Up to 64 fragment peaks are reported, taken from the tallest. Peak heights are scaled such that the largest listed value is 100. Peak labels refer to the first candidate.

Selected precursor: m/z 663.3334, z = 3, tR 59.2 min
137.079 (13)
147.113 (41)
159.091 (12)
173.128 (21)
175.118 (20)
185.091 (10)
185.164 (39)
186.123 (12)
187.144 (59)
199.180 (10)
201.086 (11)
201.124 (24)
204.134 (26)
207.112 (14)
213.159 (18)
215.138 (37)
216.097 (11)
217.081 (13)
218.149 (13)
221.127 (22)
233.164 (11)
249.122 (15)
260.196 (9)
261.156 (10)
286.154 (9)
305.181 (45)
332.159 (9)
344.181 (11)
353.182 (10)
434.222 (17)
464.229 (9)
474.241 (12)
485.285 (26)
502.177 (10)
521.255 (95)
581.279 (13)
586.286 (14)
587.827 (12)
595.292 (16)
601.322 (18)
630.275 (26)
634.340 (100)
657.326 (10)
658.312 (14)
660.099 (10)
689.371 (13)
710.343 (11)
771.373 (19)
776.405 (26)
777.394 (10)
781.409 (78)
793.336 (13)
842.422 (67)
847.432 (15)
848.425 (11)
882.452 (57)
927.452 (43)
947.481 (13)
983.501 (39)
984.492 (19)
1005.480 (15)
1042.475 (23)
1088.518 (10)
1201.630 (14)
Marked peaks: [(147.113, "y1"), (173.128, "internal-IS-CO"), (185.164, "a2"), (186.123, "y2-H2O"), (201.086, "internal-AE"), (201.124, "internal-IS"), (204.134, "y2"), (213.159, "b2"), (217.081, "internal-SE"), (221.127, "internal-TF-CO"), (249.122, "internal-TF"), (305.181, "y3"), (434.222, "y4"), (521.255, "y5"), (595.292, "b11-H2O++"), (634.340, "y6"), (657.326, "p-H2O+++"), (781.409, "y7"), (842.422, "b8"), (882.452, "y8"), (983.501, "y9"), (1005.480, "b9"), (1088.518, "b10-H2O")]
Best hit: VLKAEDDAYTTFISETGK - 0.99
Mass error: -0.1 ppm | Share of listed intensity explained: 54% | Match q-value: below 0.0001 | Protein match: Nucleus accumbens-associated protein 1 (NACC1, Q96RE7) | Protein positions: 481-498 | Taxon: Homo sapiens | Neutral mass: 1986.978 Da | Order not shown by the fragments: V1-L2, K3-A8

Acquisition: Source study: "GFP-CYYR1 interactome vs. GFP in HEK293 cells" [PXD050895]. organism=Homo sapiens. The sample: strain: HEK293; material: cell lysate; extract: GFP-Trap affinity pull-down. Digestion of the proteins employed trypsin. How were the spectra acquired? On Q Exactive HF-X, using HCD.